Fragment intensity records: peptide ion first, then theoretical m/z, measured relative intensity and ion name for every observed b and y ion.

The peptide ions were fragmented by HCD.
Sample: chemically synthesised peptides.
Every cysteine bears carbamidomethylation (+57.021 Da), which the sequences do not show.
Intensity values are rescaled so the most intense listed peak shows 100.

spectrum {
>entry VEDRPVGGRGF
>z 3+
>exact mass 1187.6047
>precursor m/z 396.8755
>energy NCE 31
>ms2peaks
689.373/14 "y_7"
592.320/2 "y_6"
545.275/100 "y_10²⁺"
500.246/1 "b_4"
493.252/8 "y_5"
480.754/42 "y_9²⁺"
423.241/26 "y_8²⁺"
345.190/4 "y_7²⁺"
229.118/3 "b_2"
223.108/2 "y_2"
166.086/2 "y_1"
}

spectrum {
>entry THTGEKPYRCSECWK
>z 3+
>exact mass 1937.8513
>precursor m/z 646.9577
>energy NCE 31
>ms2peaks
1285.545/9 "y_9"
850.880/100 "y_13²⁺"
803.840/3 "b_13²⁺"
800.356/33 "y_12²⁺"
771.845/3 "y_11²⁺"
707.324/15 "y_10²⁺"
643.276/9 "y_9²⁺"
493.223/6 "y_3"
340.162/9 "b_3"
333.192/9 "y_2"
239.114/82 "b_2"
147.113/15 "y_1"
}

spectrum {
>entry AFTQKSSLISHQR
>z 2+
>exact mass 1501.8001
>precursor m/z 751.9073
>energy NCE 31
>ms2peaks
1284.702/5 "y_11"
1183.654/10 "y_10"
1055.596/46 "y_9"
927.501/100 "y_8"
863.462/3 "b_8"
840.469/31 "y_7"
753.437/10 "y_6"
716.389/10 "y_12²⁺"
663.346/8 "b_6"
642.855/31 "y_11²⁺"
640.353/21 "y_5"
592.331/8 "y_10²⁺"
528.301/13 "y_9²⁺"
527.268/33 "y_4"
440.236/8 "y_3"
320.160/10 "b_3"
303.178/10 "y_2"
219.113/21 "b_2"
175.119/10 "y_1"
}

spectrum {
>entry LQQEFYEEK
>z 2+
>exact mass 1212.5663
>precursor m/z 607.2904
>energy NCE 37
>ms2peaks
1100.490/3 "y_8"
1067.468/1 "b_8"
972.431/29 "y_7"
844.372/33 "y_6"
715.330/64 "y_5"
568.261/100 "y_4"
499.251/2 "b_4"
405.198/61 "y_3"
370.208/8 "b_3"
358.169/2 "y_5²⁺"
284.634/1 "y_4²⁺"
276.155/87 "y_2"
242.150/83 "b_2"
147.113/47 "y_1"
}

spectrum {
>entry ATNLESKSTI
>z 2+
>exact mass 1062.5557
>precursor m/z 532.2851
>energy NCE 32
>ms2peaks
992.526/1 "y_9"
932.468/6 "b_9"
891.478/34 "y_8"
831.421/9 "b_8"
777.435/43 "y_7"
744.389/4 "b_7"
664.351/100 "y_6"
616.294/3 "b_6"
535.309/85 "y_5"
529.262/7 "b_5"
496.767/4 "y_9²⁺"
466.738/1 "b_9²⁺"
448.277/28 "y_4"
446.243/3 "y_8²⁺"
400.219/14 "b_4"
389.221/5 "y_7²⁺"
320.182/5 "y_3"
287.135/50 "b_3"
233.150/15 "y_2"
173.092/46 "b_2"
132.102/31 "y_1"
}

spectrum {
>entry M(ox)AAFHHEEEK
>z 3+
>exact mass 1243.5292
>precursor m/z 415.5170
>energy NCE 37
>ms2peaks
808.358/14 "y_6"
671.299/64 "y_5"
574.244/25 "b_5"
534.241/40 "y_4"
437.185/36 "b_4"
405.198/36 "y_3"
404.683/29 "y_6²⁺"
336.153/23 "y_5²⁺"
290.117/13 "b_3"
276.155/35 "y_2"
219.080/15 "b_2"
147.113/100 "y_1"
}

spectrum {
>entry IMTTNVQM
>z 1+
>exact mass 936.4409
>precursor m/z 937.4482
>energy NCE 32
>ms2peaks
660.339/91 "b_6"
561.270/57 "b_5"
377.185/14 "y_3"
346.180/49 "b_3"
278.117/87 "y_2"
245.132/100 "b_2"
}

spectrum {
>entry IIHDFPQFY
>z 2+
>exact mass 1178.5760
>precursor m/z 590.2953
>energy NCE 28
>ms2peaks
998.509/17 "b_8"
851.441/78 "b_7"
723.382/8 "b_6"
626.330/54 "b_5"
554.261/8 "y_4"
499.758/12 "b_8²⁺"
479.261/19 "b_4"
457.208/1 "y_3"
426.224/46 "b_7²⁺"
364.234/11 "b_3"
362.195/14 "b_6²⁺"
329.150/100 "y_2"
182.081/66 "y_1"
}

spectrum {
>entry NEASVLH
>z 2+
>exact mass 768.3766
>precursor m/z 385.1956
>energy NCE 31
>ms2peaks
655.341/3 "y_6"
526.298/12 "y_5"
455.261/22 "y_4"
368.229/10 "y_3"
328.174/1 "y_6²⁺"
315.130/3 "b_3"
269.161/51 "y_2"
244.093/11 "b_2"
156.077/100 "y_1"
}